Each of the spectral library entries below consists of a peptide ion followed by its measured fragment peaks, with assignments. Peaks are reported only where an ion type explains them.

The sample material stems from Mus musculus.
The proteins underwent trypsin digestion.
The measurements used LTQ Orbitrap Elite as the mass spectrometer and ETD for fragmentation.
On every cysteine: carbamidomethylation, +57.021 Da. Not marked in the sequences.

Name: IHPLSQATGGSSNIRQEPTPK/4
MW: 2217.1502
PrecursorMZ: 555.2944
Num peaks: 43
329.194 19 z(3)
345.215 8 y(3)
365.229 14 c(3)
420.228 28 z(7)^2
476.771 25 z(8)^2
478.316 11 c(4)
533.791 73 c(11)^2
565.345 34 c(5)
577.307 26 c(12)^2
620.823 34 z(11)^2
634.321 6 c(13)^2
649.333 33 z(12)^2
677.845 31 z(13)^2
683.347 38 z(6)
690.865 28 c(14)^2
693.406 30 c(6)
763.887 24 z(15)^2
768.915 44 c(15)^2
827.917 25 z(16)^2
832.945 100 c(16)^2
839.449 25 z(7)
865.487 30 c(8)
871.427 10 z(17)^2
922.508 30 c(9)
927.977 10 z(18)^2
945.997 15 c(18)^2
952.536 6 z(8)
953.538 11 z(8)+H
979.529 29 c(10)
1045.036 19 c(20)^2
1066.567 28 c(11)
1067.578 39 z(9)+H
1153.595 51 c(12)
1241.647 13 z(11)+H
1267.638 18 c(13)
1298.670 11 z(12)+H
1355.697 11 z(13)+H
1380.724 20 c(14)
1381.723 23 c(14) iso1
1456.746 10 z(14)+H
1655.831 10 z(16)+H
1656.824 11 z(16)+H iso1
1664.875 11 c(16)
Confidence in the match: 99%

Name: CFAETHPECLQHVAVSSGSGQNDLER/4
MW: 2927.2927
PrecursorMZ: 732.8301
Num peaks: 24
159.100 74 z(1)
178.064 30 c(1)
288.143 25 z(2)
325.133 87 c(2)
396.171 38 c(3)
401.226 43 z(3)
516.254 96 z(4)
626.259 49 c(5)
630.297 94 z(5)
758.351 39 z(6)
815.375 23 z(7)
860.369 32 c(7)
902.408 34 z(8)
989.410 26 c(8)
1014.448 28 c(18)^2
1035.473 24 z(19)^2
1046.460 40 z(10)
1057.971 25 c(19)^2
1150.519 68 c(21)^2
1207.546 61 c(22)^2
1265.059 26 c(23)^2
1303.101 52 z(24)^2
1303.595 100 z(13)
1376.617 18 z(25)^2
Confidence in the match: 99%

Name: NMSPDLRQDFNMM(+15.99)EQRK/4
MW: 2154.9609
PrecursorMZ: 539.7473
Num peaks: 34
131.094 27 z(1)
263.117 28 c(2)
287.195 100 z(2)
411.689 49 z(6)^2
415.252 26 z(3)
447.201 37 c(4)
468.712 58 z(7)^2
542.245 65 z(8)^2
544.294 17 z(4)
562.231 18 c(5)
599.759 60 z(9)^2
663.788 55 z(10)^2
675.314 29 c(6)
691.330 28 z(5)
733.827 23 c(12)^2
741.833 24 z(11)^2
742.337 38 z(11)^2 iso1
798.383 15 z(12)^2
798.885 19 z(12)^2 iso1
823.376 14 z(6)+H
831.414 52 c(7)
855.900 18 z(13)^2
871.861 33 c(14)^2
935.901 54 c(15)^2
936.403 85 z(7)
937.420 26 z(7)+H
947.936 22 z(15)^2
959.472 49 c(8)
1013.932 41 c(16)^2
1084.489 23 z(8)+H
1199.519 24 z(9)+H
1221.553 51 c(10)
1335.615 35 c(11)
1466.654 15 c(12)
Confidence in the match: 99%

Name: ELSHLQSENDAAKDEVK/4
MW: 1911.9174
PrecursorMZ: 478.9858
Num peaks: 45
131.094 6 z(1)
147.076 7 c(1)
230.162 15 z(2)
246.181 7 y(2)
260.161 8 c(2)
347.192 25 c(3)
359.205 100 z(3)
372.704 24 z(7)^2
430.218 64 z(8)^2
474.232 75 z(4)
484.251 56 c(4)
487.239 57 z(9)^2
528.259 19 c(9)^2
551.760 31 z(10)^2
585.773 20 c(10)^2
595.277 22 z(11)^2
597.337 10 c(5)
602.327 17 z(5)
656.809 15 c(12)^2
659.306 10 z(12)^2
673.363 10 z(6)
715.848 53 z(13)^2
720.857 66 c(13)^2
725.393 18 c(6)
744.402 21 z(7)
778.371 87 c(14)^2
784.377 22 z(14)^2
812.426 31 c(7)
827.891 8 z(15)^2
842.892 15 c(15)^2
843.391 20 c(15)^2 iso1
859.428 21 z(8)
860.433 35 z(8)+H
884.435 17 z(16)^2
892.426 49 c(16)^2
973.469 7 z(9)
974.478 29 z(9)+H
1055.511 51 c(9)
1103.519 16 z(10)+H
1170.538 18 c(10)
1190.550 11 z(11)+H
1318.619 5 z(12)+H
1431.693 24 z(13)+H
1440.703 7 c(13)
1568.750 10 z(14)+H
Confidence in the match: 99%